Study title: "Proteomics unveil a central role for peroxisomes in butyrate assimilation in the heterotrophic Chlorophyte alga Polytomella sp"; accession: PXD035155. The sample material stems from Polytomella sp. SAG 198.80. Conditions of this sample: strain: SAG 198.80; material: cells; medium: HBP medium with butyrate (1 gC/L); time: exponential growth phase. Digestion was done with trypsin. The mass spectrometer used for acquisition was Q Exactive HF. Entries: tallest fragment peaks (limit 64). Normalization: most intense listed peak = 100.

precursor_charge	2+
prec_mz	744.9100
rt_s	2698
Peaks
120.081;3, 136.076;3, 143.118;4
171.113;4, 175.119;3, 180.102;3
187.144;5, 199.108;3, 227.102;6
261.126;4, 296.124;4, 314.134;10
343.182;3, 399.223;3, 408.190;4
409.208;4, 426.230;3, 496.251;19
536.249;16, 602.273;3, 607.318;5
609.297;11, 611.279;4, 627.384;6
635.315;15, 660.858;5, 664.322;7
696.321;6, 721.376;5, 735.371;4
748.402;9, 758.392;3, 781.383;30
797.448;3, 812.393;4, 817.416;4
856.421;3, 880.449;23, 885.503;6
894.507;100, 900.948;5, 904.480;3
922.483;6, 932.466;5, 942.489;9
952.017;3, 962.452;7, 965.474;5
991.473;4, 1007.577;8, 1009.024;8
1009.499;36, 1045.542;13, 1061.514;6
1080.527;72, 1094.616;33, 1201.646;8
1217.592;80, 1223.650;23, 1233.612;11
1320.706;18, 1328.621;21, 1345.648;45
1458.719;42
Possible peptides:
#1 PAPESLPYFQVLK - 98%
Modifications: none
Calculated monoisotopic mass: 1487.8024 Da
Error: +2.0 ppm
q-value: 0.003
Interpreted peaks:
immonium F 120.081
immonium Y 136.076
int. PES-H2O 296.124
int. PES 314.134
y6^2 399.223
int. PYF 408.190
int. PYFQ 536.249
int. PYFQV 635.315
y11^2 660.858
y6 797.448
y7 894.507
y8 1007.577
y9 1094.616
y10 1223.650
y11 1320.706